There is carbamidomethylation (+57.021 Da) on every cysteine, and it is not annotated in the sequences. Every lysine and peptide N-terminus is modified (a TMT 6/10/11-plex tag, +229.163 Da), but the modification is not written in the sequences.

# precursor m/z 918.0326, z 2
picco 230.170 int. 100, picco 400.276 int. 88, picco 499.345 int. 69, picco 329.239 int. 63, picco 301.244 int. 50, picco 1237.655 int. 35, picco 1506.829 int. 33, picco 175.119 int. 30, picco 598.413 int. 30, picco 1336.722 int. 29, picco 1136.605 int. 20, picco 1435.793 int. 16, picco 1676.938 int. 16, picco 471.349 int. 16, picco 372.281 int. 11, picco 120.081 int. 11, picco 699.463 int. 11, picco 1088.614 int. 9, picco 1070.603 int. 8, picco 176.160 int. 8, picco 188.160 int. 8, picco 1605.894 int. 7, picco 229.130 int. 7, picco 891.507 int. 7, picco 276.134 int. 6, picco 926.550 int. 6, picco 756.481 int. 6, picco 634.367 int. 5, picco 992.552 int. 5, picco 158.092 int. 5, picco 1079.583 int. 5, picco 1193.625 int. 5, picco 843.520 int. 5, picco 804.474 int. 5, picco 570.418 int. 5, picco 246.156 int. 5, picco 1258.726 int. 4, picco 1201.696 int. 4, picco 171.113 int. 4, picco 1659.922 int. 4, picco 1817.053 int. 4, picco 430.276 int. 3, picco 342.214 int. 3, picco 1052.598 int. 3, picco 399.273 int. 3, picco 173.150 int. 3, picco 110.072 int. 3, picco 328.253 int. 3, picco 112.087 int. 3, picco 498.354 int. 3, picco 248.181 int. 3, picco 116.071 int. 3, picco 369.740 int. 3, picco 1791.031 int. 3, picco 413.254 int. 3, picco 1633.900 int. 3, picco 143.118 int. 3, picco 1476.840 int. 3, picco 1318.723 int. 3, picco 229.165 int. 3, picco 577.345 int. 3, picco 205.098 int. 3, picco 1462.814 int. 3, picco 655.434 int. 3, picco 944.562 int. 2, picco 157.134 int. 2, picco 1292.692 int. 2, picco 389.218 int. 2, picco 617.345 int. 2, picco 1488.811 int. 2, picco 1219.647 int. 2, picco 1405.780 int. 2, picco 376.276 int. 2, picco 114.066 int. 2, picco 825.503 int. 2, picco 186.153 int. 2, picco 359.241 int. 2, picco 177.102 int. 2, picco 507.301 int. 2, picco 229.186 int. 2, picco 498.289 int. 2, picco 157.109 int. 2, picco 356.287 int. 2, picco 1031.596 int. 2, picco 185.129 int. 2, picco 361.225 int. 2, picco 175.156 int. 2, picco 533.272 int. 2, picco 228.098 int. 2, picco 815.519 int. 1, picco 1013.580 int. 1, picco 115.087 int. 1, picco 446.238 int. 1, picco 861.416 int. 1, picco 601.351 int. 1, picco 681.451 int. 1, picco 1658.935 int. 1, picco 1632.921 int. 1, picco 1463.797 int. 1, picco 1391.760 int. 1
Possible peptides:
* VAVVTGSTSGIGFAIAR, confident
Mods: only the fixed ones
Chemical formula: C79[13C]4H140N21[15N]O24
Matched intensity: 86%
Cleavages seen: 16 of 16
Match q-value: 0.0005
Precursor neutral mass: 1834.051 Da
Stretches of unproven order: none
What each peak is: 230.170 whole tag | 400.276 b(2) | 499.345 b(3) | 329.239 b(1) | 301.244 a(1) | 1237.655 y(13) | 1506.829 y(16) | 175.119 y(1) | 598.413 b(4) | 1336.722 y(14) | 1136.605 y(12) | 1435.793 y(15) | 471.349 a(3) | 372.281 a(2) | 120.081 immonium F | 699.463 b(5) | 1088.614 b(10) | 1070.603 b(10)-H2O | 229.130 y(2)-NH3 | 891.507 y(9) | 276.134 internal GFA | 926.550 b(8)-H2O | 756.481 b(6) | 634.367 y(6) | 992.552 y(10) | 158.092 y(1)-NH3 | 1079.583 y(11) | 843.520 b(7) | 804.474 y(8) | 570.418 a(4) | 246.156 y(2) | 1258.726 b(12) | 1201.696 b(11) | 171.113 internal AV | 430.276 y(4) | 342.214 y(3)-NH3 | 112.087 immonium R-NH3 | 413.254 y(4)-NH3 | 143.118 internal AV-CO | 1476.840 b(14) | 1318.723 y(14)-H2O | 577.345 y(5) | 205.098 internal GF | 944.562 b(8) | 157.134 internal AI-CO | 389.218 internal IGFA | 617.345 y(6)-NH3 | 1488.811 y(16)-H2O | 1219.647 y(13)-H2O | 1405.780 b(13) | 825.503 b(7)-H2O | 359.241 y(3) | 177.102 internal GF-CO | 157.109 y(1)-H2O | 1031.596 b(9) | 185.129 internal AI | 815.519 a(7) | 1013.580 b(9)-H2O | 681.451 b(5)-H2O

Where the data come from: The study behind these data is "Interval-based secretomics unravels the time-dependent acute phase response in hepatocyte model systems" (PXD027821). The sample comes from Homo sapiens. The digesting enzyme was trypsin. The instrument in this experiment was Q Exactive.